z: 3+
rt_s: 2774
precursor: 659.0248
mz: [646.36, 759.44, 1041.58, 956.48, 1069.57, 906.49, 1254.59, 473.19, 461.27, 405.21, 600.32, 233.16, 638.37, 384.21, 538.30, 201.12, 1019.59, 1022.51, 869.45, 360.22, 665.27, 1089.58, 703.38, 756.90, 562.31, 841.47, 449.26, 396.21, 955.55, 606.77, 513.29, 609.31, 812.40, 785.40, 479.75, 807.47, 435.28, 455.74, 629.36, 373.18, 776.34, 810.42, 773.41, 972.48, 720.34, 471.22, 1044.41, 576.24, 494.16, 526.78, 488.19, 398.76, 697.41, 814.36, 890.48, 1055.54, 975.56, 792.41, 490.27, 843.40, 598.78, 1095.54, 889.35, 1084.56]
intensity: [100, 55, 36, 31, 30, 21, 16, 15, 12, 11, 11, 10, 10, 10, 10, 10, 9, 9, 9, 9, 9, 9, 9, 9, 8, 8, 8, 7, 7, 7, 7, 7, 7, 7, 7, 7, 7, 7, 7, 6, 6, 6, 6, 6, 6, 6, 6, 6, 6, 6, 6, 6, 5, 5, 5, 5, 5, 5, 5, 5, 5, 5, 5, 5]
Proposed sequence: DPNKPIGSFIFLGQTGVGK (high, 90%)
Elemental formula: C91H143N23O26; Calculated mass: 1974.0575 Da; Mass error: -2.5 ppm; Matched intensity: 44%; Bond coverage: 7 of 18; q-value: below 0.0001
Explained peaks: 360.22 [y4]; 396.21 [b8-H2O^2]; 405.21 [b8^2]; 461.27 [y5]; 526.78 [b10-NH3^2]; 600.32 [b11-NH3^2]; 646.36 [y7]; 703.38 [y14-H2O^2]; 759.44 [y8]; 906.49 [y9]; 956.48 [b9]; 1019.59 [y10]; 1069.57 [b10]

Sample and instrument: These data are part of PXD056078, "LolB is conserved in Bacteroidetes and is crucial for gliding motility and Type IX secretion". Organism(s): Flavobacterium johnsoniae. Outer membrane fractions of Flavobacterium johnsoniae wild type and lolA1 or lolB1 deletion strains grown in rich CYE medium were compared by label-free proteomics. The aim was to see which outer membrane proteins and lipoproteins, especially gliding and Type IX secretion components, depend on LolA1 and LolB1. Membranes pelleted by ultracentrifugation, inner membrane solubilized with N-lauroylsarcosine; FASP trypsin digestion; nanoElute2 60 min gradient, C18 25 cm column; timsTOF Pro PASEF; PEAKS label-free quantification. Digestion of the proteins employed trypsin. Instrument used: timsTOF Pro.